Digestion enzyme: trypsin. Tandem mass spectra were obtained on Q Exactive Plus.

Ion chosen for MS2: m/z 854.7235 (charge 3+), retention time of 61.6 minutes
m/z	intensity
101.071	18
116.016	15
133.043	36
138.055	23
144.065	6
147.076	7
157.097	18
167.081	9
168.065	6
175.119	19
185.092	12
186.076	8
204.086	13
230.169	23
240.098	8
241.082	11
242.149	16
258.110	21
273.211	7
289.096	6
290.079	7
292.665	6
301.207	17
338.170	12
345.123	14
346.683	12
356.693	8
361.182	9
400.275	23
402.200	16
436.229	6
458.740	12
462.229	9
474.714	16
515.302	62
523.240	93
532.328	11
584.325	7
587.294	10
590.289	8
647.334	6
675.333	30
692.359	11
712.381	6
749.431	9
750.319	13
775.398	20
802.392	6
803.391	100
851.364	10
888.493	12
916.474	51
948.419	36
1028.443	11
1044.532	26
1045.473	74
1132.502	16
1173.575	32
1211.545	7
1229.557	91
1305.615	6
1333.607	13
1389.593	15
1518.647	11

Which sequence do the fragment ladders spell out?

The 3+ precursor ion, m/z 854.7235, has neutral mass 2561.149 Da.

y ladder, read from the C-terminal end, beginning with water plus a proton (19.018):
y1 175.119: +156.101 = R
y(n) 361.182: +186.063 = tentatively W, or A + D, or E + G, order unknown
y(n) 462.229: +101.047 = T
y(n) 590.289: +128.060 = Q
y(n) 750.319: +160.030 = C(+57.02)
y(n) 851.364: +101.045 = T
y(n) 948.419: +97.055 = P
y(n) 1045.473: +97.054 = P
y(n) 1132.502: +87.029 = S
y(n) 1229.557: +97.055 = P
y(n) 1389.593: +160.036 = C(+57.02)
How far from the last y ion to MH+? 1172.56 = an unresolved gap

b series | from N-terminus | start H+ (1.007):
b1 301.207: +300.200 = A with the terminal +229.16
b2 400.275: +99.068 = V
b3 515.302: +115.027 = D
b4 675.333: +160.031 = C(+57.02)
b5 803.391: +128.058 = Q
b6 916.474: +113.083 = L/I
b7 1044.532: +128.058 = Q
b8 1173.575: +129.043 = E
b9 1333.607: +160.032 = C(+57.02)

Reading, N- to C-terminus: [+229.1629]-AVDC[+57.0215]QLQEC[+57.0215]PSPPTC[+57.0215]QT<186.063>R (unresolved stretches are given as masses). Each L may be isoleucine.

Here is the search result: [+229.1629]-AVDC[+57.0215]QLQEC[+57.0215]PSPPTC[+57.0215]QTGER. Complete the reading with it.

- GE: calculated 186.064, observed 186.063
Whole peptide: calculated 2561.151 Da, measured 2561.149.

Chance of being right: 99%
Peak labels:
175.12,y1
361.18,y3
462.23,y4
590.29,y5
750.32,y6
851.36,y7
948.42,y8
474.71,y8(2+)
1045.47,y9
523.24,y9(2+)
1132.50,y10
1229.56,y11
1389.59,y12
301.21,b1
400.28,b2
515.30,b3
675.33,b4
803.39,b5
916.47,b6
1044.53,b7
1173.58,b8
1333.61,b9
1028.44,y9-17
1211.55,y11-18
273.21,a1
647.33,a4
775.40,a5
1305.62,a9
157.10,PS-28 internal
167.08,PS-18 internal
185.09,PS internal
240.10,QE-18 internal
242.15,QL internal
258.11,QE internal
289.10,C[+57.0215]Q internal
290.08,EC[+57.0215] internal
345.12,C[+57.0215]PS internal
101.07,immonium Q
133.04,immonium C(cam)
230.17,tag ion